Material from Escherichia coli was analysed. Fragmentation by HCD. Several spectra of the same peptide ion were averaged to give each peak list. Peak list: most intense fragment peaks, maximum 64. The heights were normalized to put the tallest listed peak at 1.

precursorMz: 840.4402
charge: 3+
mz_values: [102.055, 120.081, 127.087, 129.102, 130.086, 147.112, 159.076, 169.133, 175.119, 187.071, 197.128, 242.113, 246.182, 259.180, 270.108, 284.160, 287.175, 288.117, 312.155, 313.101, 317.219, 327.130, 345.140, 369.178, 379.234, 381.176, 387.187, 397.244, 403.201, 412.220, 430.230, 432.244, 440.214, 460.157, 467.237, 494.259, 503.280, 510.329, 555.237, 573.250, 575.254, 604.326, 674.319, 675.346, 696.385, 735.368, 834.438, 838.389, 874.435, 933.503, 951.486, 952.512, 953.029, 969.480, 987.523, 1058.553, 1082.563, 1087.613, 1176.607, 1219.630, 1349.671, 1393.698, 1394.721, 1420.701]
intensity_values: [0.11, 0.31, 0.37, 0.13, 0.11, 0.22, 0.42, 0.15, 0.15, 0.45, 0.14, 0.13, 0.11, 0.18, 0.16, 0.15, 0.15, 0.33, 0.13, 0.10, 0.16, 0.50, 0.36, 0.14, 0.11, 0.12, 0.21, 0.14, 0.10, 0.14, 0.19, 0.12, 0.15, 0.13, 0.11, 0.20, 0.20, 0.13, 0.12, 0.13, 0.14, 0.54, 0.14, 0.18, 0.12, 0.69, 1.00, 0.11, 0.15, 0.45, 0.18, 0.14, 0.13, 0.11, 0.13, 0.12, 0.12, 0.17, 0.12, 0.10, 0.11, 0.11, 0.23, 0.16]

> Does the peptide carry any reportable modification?
Yes. To report: carbamylation on K15.

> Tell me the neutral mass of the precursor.
The neutral mass is 2518.299 Da, from (m/z − 1.00728) × 3.

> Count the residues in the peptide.
A total of 24 residues.

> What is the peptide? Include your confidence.
DATGIDPVSLIAFDK(carb)VVMTADAVK (very high, 99%)

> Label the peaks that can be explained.
120.08  F immonium
129.10  y1-H2O+
130.09  y1-NH3+
147.11  y1+
159.08  a2+
169.13  int. PV-CO
187.07  b2+
197.13  int. PV
246.18  y2+
270.11  b3-H2O+
284.16  int. PVS
288.12  b3+
312.16  int. DPV
317.22  y3+
327.13  b4-H2O+
345.14  b4+
387.19  int. TGID
397.24  int. PVSL
403.20  int. VMTA
432.24  y4+
440.21  b5-H2O+
503.28  y5+
510.33  int. PVSLI
555.24  b6-H2O+
573.25  b6+
604.33  y6+
675.35  y12-NH3++
735.37  y7+
834.44  y8+
838.39  b9-H2O+
933.50  y9+
951.49  b10-H2O+
969.48  b10+
1082.56  b11+
1219.63  y11+
1349.67  y12-NH3+
1420.70  y13-NH3+